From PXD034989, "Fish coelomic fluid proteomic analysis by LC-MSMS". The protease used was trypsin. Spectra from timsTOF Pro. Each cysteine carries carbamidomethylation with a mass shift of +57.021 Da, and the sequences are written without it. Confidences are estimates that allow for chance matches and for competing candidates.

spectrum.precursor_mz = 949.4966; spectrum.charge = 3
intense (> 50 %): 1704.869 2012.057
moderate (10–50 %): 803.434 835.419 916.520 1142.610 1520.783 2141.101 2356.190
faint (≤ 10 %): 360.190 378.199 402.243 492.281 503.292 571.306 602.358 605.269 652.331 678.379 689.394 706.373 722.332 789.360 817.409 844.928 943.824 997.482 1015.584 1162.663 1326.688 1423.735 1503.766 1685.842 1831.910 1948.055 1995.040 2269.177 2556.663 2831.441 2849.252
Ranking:
#1 YTILSQEPPLPSPNM[Oxidation]FVINSVTGGIR - 99%
Mods: oxidation on M15; Formula: C128H204N32O39S; Theoretical neutral mass: 2845.4684 Da; Precursor error: -0.2 ppm; Bonds covered: 16 of 25; Observed mass: 2845.468 Da
Matched peaks:
402.243 y4
503.292 y5
602.358 y6
689.394 y7
803.434 y8
916.520 y9
1015.584 y10
1162.663 y11
1520.783 y14
1704.869 y16
2012.057 y19
2141.101 y20
2269.177 y21
2356.190 y22
378.199 b3
706.373 b6
835.419 b7
1142.610 b10
1326.688 b12
1423.735 b13
1831.910 b16
1503.766 y14-NH3
1948.055 y19-CH4SO
1995.040 y19-NH3
360.190 b3-H2O
817.409 b7-H2O
678.379 a6
943.824 parent-NH3(3+)
492.281 int. PPLPS
605.269 int. PNM[Oxidation]FV